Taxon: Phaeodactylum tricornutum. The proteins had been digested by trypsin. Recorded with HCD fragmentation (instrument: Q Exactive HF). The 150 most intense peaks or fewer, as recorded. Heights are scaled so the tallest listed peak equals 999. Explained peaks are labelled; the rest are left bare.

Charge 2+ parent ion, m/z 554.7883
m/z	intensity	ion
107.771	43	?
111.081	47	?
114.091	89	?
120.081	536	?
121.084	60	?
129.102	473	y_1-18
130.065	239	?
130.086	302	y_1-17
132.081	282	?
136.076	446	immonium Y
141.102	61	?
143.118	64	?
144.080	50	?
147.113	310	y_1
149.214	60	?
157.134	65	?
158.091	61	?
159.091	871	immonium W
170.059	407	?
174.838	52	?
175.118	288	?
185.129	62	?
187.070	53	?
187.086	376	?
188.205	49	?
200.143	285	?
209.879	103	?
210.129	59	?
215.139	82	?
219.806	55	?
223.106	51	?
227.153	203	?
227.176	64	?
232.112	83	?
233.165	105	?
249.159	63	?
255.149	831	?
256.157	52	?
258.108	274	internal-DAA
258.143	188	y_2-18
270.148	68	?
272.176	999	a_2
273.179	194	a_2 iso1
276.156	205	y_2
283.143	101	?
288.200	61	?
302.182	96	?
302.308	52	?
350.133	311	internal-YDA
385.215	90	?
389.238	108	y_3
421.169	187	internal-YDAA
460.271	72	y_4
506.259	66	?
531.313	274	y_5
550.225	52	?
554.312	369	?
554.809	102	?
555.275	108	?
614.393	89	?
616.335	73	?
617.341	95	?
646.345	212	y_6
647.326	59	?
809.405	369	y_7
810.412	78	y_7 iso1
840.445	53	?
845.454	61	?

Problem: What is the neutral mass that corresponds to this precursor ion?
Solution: From (m/z − 1.00728) × 2 we get 1107.562 Da.

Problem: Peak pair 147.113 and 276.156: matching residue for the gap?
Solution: Observed difference: 129.043. Matching residue: glutamate (E). Residue mass: 129.043.

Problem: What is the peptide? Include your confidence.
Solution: {"WIYDAALEK": 0.99}

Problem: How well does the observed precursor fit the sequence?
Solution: The calculated value is m/z 554.7873, and the resulting error is +1.8 ppm.

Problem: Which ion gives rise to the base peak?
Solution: m/z 272.176 is labelled a_2, which refers to the first 2 residues (WI), charge 1+, minus CO.

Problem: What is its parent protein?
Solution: Haloacid dehalogenase-like hydrolase (PHATRDRAFT_47922, B7G5D1), residues 271 to 279.